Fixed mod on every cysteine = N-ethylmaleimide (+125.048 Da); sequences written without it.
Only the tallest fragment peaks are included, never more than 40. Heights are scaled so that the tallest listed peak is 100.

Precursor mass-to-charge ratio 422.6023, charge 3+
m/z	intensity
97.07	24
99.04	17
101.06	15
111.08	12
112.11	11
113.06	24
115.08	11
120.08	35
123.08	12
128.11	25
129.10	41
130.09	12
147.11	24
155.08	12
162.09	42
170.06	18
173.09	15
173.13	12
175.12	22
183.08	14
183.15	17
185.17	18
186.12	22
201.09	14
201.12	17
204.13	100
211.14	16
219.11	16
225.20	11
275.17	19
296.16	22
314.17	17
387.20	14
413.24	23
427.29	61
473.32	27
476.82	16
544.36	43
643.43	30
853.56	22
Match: [+42.0106]-ASIVPLVAGLRK (prob. 80%)
Neutral mass: 1264.785 Da
Peak annotations: [(129.10, "y1-H2O"), (130.09, "y1-NH3"), (147.11, "y1"), (173.09, "a2"), (183.08, "b2-H2O"), (201.09, "b2"), (296.16, "b3-H2O"), (314.17, "b3"), (413.24, "b4"), (427.29, "y8++"), (473.32, "y4"), (476.82, "y9++"), (544.36, "y5"), (643.43, "y6"), (853.56, "y8")]

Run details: The sample under study is from Drosophila melanogaster. Sample conditions: strain: S2R+; material: cells; genotype: control knockdown (lacZ dsRNA). The proteins had been digested by trypsin. Acquired on Q Exactive Plus with HCD.